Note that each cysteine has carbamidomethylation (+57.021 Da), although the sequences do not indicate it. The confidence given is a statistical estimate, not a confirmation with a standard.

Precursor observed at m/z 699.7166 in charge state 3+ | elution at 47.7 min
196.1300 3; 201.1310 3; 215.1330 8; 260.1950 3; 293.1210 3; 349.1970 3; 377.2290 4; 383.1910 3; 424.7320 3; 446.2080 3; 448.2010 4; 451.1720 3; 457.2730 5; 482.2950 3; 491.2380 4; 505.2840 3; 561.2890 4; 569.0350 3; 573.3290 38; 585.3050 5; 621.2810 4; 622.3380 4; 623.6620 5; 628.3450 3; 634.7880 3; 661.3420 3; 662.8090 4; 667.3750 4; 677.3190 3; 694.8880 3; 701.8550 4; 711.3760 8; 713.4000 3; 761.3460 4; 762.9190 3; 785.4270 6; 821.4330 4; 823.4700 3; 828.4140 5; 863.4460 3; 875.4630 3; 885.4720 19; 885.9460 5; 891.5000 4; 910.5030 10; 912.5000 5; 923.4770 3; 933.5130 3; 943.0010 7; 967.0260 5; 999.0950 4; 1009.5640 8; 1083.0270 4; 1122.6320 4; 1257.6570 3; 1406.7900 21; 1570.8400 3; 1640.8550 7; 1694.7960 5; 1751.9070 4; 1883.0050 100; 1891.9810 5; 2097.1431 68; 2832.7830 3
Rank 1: TIIEAYHFLVSIHPDTIK
How sure: near certain
Calculated monoisotopic mass: 2096.1306 Da
Precursor error: -1.3 ppm
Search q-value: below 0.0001
Species: Flavobacterium johnsoniae
Precursor neutral mass: 2096.128 Da
What each peak is: 260.1950 is y2+; 573.3290 is y5+; 823.4700 is y7+; 910.5030 is y8+; 1009.5640 is y9+; 505.2840 is y9++; 1122.6320 is y10+; 1406.7900 is y12+; 785.4270 is y13++; 1640.8550 is y14+; 885.4720 is y15++; 1883.0050 is y16+; 628.3450 is y16+++; 457.2730 is b4+; 828.4140 is b7+; 762.9190 is b13++; 694.8880 is y12-H2O++; 1751.9070 is y15-H2O+; 967.0260 is b17-H2O++; 2097.1431 is parent+; 448.2010 is internal-YHF

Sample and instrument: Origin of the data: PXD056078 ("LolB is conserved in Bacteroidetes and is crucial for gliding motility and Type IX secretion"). The sample originates from Flavobacterium johnsoniae. Enzyme: trypsin. For these measurements the instrument was timsTOF Pro.